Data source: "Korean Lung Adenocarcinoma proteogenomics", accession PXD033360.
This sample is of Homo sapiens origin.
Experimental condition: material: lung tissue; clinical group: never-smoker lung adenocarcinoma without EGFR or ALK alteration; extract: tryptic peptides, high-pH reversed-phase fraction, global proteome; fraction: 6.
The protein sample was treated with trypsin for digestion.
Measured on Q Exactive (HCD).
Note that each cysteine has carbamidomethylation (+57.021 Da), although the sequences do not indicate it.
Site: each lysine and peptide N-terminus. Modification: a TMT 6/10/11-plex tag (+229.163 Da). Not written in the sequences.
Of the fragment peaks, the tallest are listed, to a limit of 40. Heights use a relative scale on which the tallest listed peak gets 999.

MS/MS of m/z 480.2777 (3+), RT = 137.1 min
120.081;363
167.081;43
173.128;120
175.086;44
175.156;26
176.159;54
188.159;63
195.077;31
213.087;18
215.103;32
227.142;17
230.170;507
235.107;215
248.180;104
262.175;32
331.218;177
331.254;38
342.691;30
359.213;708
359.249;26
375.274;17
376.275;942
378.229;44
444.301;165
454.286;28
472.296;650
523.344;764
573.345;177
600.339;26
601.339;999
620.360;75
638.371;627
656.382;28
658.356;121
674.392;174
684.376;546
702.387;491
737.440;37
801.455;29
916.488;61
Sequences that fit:
1. ELETVDFK (0.99)
Mods: only the fixed ones
Molecular formula: C60[13C]8H109N11[15N]2O20
Error: -0.6 ppm
Intensity explained: 88%
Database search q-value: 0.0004
Protein match: Serpin B5 (SERPINB5, P36952)
Position in protein: 115-122
Measured neutral mass: 1437.811 Da
Order not shown by the fragments: none
Labelled peaks:
- 376.275: y_1+
- 523.344: y_2+
- 262.175: y_2++
- 638.371: y_3+
- 737.440: y_4+
- 359.213: b_1+
- 472.296: b_2+
- 601.339: b_3+
- 702.387: b_4+
- 801.455: b_5+
- 916.488: b_6+
- 359.249: y_1-NH3+
- 620.360: y_3-H2O+
- 454.286: b_2-H2O+
- 684.376: b_4-H2O+
- 331.218: a_1+
- 444.301: a_2+
- 573.345: a_3+
- 674.392: a_4+
- 215.103: internal VD
- 120.081: immonium F
- 230.170: tag ion